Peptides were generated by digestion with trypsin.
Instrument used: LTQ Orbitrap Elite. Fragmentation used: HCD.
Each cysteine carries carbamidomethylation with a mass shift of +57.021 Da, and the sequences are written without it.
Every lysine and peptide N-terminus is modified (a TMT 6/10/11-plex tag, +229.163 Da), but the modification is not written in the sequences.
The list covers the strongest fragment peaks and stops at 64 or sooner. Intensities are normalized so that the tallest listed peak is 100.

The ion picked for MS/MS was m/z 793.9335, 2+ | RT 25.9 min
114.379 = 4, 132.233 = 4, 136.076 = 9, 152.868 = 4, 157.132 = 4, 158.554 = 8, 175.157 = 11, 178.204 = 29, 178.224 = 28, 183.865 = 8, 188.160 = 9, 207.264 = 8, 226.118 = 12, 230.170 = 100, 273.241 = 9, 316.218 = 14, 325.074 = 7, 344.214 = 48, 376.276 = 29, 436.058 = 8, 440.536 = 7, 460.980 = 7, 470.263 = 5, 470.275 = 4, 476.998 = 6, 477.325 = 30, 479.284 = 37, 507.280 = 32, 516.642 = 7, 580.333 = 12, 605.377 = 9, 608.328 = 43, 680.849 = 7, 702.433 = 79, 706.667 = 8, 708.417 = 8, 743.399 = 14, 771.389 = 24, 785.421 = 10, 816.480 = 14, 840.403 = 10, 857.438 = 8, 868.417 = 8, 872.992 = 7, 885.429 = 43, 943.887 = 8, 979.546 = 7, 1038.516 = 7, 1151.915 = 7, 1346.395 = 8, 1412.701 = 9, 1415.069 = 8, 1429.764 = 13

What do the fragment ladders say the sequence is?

The precursor ion at m/z 793.9335 carries charge 2+, so its neutral mass is 1585.852 Da.

y series (read from the C-terminus; start 19.018, water plus a proton):
y1 376.276: +357.258 = K(+229.16)
y2 477.325: +101.049 = T
y3 605.377: +128.052 = Q
y4 702.433: +97.056 = P
y5 816.480: +114.047 = N
y6 979.546: +163.066 = Y
Delta (MH+ - last y): 607.31 = residues left unassigned

b fragments, read from the N-terminus, starting with one proton (1.007):
b1 344.214: +343.207 = N with the terminal +229.16
b2 507.280: +163.066 = Y
b3 608.328: +101.048 = T
b4 771.389: +163.061 = Y
b5 885.429: +114.040 = N

The peptide matched here is NYTYNPQTK; its mass is calculated as 1585.851 Da.

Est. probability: 0.99
Assigned peaks:
376.276 → y1
477.325 → y2
605.377 → y3
702.433 → y4
816.480 → y5
979.546 → y6
344.214 → b1
507.280 → b2
608.328 → b3
771.389 → b4
885.429 → b5
868.417 → b5-NH3
316.218 → a1
479.284 → a2
580.333 → a3
743.399 → a4
857.438 → a5
785.421 → parent-NH3++
226.118 → internal-PQ
136.076 → immonium Y
230.170 → cleaved tag